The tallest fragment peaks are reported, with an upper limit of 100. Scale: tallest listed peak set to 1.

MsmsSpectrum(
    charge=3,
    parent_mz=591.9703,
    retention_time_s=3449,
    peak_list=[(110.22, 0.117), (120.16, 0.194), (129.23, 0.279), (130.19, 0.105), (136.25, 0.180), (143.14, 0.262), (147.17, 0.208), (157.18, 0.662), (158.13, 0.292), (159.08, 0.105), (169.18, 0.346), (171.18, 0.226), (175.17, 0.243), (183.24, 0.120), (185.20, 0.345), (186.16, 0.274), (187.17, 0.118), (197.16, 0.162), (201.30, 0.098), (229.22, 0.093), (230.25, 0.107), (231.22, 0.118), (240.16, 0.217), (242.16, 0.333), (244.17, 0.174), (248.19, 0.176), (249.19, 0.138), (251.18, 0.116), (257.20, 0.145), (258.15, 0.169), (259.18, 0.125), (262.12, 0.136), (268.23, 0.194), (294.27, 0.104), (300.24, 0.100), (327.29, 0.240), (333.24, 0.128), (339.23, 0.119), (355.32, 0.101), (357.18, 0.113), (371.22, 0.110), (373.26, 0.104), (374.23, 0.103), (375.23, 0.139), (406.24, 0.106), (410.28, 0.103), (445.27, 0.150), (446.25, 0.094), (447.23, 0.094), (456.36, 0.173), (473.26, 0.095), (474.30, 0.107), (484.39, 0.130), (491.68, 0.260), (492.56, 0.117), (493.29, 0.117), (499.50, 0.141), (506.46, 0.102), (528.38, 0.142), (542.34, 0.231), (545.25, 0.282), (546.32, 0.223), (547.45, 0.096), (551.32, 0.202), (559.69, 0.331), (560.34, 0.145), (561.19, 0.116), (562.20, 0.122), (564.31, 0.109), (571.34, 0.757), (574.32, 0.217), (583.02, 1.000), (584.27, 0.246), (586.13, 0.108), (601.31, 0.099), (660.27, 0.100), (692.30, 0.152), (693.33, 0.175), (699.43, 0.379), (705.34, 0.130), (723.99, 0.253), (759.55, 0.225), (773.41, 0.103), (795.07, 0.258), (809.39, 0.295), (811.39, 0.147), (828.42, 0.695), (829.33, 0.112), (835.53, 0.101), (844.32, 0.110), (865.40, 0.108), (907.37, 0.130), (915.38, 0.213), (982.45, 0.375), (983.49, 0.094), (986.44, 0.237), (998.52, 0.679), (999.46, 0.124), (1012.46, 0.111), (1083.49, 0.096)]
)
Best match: NAAASM(+31.99)ITPWDKPAIR
Confidence in the match: high
Alternative assignments: none
Molecular formula: C77H124N22O24S; Monoisotopic mass: 1772.8880 Da; Bond coverage: 9 of 15; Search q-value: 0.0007; Species: Salmonella phage; Measured neutral mass: 1772.889 Da
Fragment annotation:
- y1-H2O, 157.18
- y6, 699.43
- y8, 982.45
- y14(2+), 795.07
- y12(2+), 723.99
- y1, 175.17
- y9(2+), 542.34
- y13(2+), 759.55
- b3-NH3, 240.16
- y4, 456.36
- b9(2+), 445.27
- b3, 257.20
- parent-H2O(3+), 586.13
- y9, 1083.49
- y8 13C, 983.49

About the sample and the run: Biological source: Salmonella phage SPN3US. Experimental condition: material: cells; medium: M9CA medium with glucose. The digestion used trypsin. Instrument = Orbitrap Fusion Lumos. Expect fragment mass errors of up to 0.5 m/z.